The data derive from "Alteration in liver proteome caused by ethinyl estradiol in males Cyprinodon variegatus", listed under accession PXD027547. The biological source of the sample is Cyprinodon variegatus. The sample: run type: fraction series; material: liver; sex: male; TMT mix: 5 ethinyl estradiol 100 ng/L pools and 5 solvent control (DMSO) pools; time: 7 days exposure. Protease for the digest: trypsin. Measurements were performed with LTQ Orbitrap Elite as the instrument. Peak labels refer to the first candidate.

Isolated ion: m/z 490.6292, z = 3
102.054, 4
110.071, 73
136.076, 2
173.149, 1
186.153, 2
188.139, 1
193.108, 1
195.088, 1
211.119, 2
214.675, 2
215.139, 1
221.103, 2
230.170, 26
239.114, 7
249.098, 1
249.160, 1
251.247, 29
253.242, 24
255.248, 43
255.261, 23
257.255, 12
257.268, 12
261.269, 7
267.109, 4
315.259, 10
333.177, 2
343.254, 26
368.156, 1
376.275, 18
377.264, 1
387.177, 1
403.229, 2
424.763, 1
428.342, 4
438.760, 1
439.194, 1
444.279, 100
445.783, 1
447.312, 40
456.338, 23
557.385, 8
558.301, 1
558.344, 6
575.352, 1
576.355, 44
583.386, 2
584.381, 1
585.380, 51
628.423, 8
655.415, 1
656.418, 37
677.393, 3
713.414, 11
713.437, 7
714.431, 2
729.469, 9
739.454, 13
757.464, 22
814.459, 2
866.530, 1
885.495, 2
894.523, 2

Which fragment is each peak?
376.275: y1 +K[+229.1629], 447.312: y2 +A, 576.355: y3 +E, 713.414: y4 +H, 814.459: y5 +T, 885.495: y6 +A, 343.254: b1 +[+229.1629]-L, 456.338: b2 +I, 585.380: b3 +E, 656.418: b4 +A, 757.464: b5 +T, 894.523: b6 +H, 558.344: y3-H2O, 739.454: b5-H2O, 438.760: b6-H2O^2, 315.259: a1, 428.342: a2, 557.385: a3, 628.423: a4, 729.469: a5, 866.530: a6, 211.119: int TH-CO, 221.103: int TH-H2O, 239.114: int TH, 249.098: int HE-H2O, 267.109: int HE, 368.156: int THE, 439.194: int EATH, 102.054: imm. E, 110.071: imm. H, 230.170: whole tag

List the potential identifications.
#1 [+229.1629]-LIEATHEAK[+229.1629]	very high

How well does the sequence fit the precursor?
The calculated value is m/z 490.6291, and the resulting error is +0.2 ppm.

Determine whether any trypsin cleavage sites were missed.
The peptide contains none.